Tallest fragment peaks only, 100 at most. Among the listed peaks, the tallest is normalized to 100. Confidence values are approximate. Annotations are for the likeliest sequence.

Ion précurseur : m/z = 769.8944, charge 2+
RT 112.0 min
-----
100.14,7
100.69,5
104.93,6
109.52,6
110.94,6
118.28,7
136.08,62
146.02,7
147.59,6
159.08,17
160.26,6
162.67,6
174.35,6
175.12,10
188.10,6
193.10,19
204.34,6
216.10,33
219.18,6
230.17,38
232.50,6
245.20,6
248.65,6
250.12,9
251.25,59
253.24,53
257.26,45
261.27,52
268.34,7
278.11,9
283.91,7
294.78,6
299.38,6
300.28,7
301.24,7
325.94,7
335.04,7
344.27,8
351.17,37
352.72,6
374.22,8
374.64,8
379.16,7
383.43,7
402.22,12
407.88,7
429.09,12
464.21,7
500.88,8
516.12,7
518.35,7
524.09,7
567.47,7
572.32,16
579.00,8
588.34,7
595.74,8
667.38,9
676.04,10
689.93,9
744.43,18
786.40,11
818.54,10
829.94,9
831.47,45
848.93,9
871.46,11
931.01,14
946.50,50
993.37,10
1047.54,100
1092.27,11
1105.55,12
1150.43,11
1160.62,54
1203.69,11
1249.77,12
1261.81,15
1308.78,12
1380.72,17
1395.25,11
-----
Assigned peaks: 175.12 [y(1) +R] | 588.34 [y(5)] | 744.43 [y(7) +GV] | 831.47 [y(8) +S] | 946.50 [y(9) +D] | 1047.54 [y(10) +T] | 1160.62 [y(11) +L] | 1380.72 [y(13) +GY] | 159.08 [b(2) +TG] | 216.10 [b(3) +G] | 379.16 [b(4) +Y] | 188.10 [a(3)] | 351.17 [a(4)] | 278.11 [internal-GGY] | 136.08 [Y immonium]
Peptide: TGGYLTDSGVVNLSR [99%]
Calculated monoisotopic mass: 1537.7736 Da
Share of listed intensity explained: 38%
From protein: 5'-3' exoribonuclease (MGAL_10B029655, A0A8B6HRC5)
Taxon: Mytilus galloprovincialis
Stretches of unproven order: T1-G2, G9-V10, V11-S14

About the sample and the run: organism=Mytilus galloprovincialis. Conditions of this sample: run type: fraction series; material: gills; mixed conditions: control, solvent control (acetone) and TDCPP 10 µg/L at 7 and 28 days; extract: high pH reversed-phase peptide fraction; fraction: fraction 2. Digestion enzyme: trypsin. The mass spectrometer was LTQ Orbitrap Elite.